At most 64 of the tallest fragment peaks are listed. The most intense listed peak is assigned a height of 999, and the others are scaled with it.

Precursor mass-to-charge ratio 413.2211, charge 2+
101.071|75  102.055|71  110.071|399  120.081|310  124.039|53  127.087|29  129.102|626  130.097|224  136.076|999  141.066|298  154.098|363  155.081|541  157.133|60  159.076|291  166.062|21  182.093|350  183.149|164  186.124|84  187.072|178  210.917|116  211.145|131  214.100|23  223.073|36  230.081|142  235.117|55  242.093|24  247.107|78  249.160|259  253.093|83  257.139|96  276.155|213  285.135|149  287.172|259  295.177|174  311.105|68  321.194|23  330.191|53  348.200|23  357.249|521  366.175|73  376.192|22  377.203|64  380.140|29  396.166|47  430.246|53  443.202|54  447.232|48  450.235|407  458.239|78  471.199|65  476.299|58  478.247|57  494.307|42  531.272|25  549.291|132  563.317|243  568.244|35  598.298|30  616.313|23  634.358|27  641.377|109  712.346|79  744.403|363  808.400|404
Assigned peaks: -
ID: no reliable match
Neutral mass: 824.428 Da

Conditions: The sample analysed here came from Bacillus subtilis subsp. subtilis str. 168. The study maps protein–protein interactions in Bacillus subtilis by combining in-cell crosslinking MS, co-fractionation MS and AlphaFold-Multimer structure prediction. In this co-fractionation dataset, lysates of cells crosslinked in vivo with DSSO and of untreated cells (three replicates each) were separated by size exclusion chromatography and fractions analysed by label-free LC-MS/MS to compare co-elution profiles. Sample conditions: strain: 168. Peptides were produced with trypsin as the protease. The spectra were recorded on Q Exactive.